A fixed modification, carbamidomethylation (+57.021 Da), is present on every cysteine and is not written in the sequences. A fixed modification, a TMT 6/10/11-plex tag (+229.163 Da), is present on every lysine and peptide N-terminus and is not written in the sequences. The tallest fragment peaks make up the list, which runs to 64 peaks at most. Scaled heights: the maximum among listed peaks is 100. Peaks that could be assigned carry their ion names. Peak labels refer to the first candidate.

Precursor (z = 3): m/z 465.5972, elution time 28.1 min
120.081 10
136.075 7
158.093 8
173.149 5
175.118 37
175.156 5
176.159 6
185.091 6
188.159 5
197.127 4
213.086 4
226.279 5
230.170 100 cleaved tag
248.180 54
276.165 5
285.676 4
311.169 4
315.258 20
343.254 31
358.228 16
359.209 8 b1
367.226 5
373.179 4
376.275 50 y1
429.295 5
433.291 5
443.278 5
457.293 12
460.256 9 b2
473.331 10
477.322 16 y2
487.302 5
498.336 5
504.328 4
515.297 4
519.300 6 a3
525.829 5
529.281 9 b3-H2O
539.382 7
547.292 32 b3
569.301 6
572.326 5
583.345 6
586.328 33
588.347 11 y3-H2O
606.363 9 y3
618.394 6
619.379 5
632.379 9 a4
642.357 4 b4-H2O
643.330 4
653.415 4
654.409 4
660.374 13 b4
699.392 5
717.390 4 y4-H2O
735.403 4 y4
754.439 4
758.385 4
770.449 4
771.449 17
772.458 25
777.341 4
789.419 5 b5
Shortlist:
1. ETSLEETK | 99%
Modifications: only the fixed ones
Molecular formula: C54[13C]8H105N11[15N]2O22
Calculated mass: 1393.7706 Da
Explained intensity: 39%
Backbone bonds with an ion: 7 of 7
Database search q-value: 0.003
Organism: Homo sapiens
Observed mass: 1393.770 Da
Residues whose order the peaks leave open: none

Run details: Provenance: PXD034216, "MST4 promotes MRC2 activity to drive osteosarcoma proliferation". The sample is from Homo sapiens. Sample details: strain: SaOS-2; material: osteosarcoma cells; tmt mix: MST4 overexpression and empty vector control, three replicates each. Proteins were cut into peptides with trypsin. Tandem mass spectra were obtained on Orbitrap Fusion by means of HCD fragmentation.